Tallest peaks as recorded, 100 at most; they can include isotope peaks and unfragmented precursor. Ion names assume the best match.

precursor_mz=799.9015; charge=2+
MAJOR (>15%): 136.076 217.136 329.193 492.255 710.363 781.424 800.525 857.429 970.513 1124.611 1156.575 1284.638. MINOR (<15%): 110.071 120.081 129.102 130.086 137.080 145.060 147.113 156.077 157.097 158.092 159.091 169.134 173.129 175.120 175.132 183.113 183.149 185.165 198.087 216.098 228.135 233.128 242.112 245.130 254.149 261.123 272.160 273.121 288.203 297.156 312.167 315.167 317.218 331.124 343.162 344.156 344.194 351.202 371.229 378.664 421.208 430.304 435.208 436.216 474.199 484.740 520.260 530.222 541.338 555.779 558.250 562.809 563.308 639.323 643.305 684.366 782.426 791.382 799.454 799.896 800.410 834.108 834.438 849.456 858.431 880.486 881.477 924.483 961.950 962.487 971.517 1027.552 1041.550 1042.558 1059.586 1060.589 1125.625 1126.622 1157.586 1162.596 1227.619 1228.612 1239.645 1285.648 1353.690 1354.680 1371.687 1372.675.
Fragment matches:
120.081,Imm-F
129.102,a2
136.076,Imm-Y
137.080,Imm-Y 13C
145.060,int. SG
157.097,b2
158.092,y1-NH3
175.120,y1
198.087,int. GAS-H2O
216.098,int. GAS
228.135,b3
233.128,int. YP-CO
261.123,int. YP
273.121,int. GASG
297.156,b4-H2O
312.167,y3-NH3
315.167,b4
329.193,y3
331.124,int. SGAD
492.255,y4
558.250,b7
639.323,y5
710.363,y6
791.382,parent-NH3(2+)
799.896,parent(2+)
857.429,y7
858.431,y7 13C
970.513,y8
971.517,y8 13C
1041.550,y9
1042.558,y9 13C
1156.575,y10
1157.586,y10 13C
1227.619,y11
1228.612,y11 13C
1284.638,y12
1285.648,y12 13C
Likeliest peptide: VGASGADALFAFYPGR
ID confidence: 99%
Other candidates: none in contention
PTMs: none
Elemental formula: C74H107N19O21
Precursor error: -0.3 ppm
Bonds covered: 13 of 15
Protein: Amino acid/amide ABC transporter substrate-binding protein, HAAT family (Pden_0175, A1AYE7)
Precursor neutral mass: 1597.788 Da
Order not shown by the fragments: V1-G2, P14-G15

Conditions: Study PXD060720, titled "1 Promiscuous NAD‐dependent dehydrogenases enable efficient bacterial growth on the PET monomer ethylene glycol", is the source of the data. Sample species: Paracoccus denitrificans SD1. Recorded for this sample: material: cells. Digestion enzyme: trypsin. Fragmentation by HCD; spectra measured on Orbitrap Exploris 480.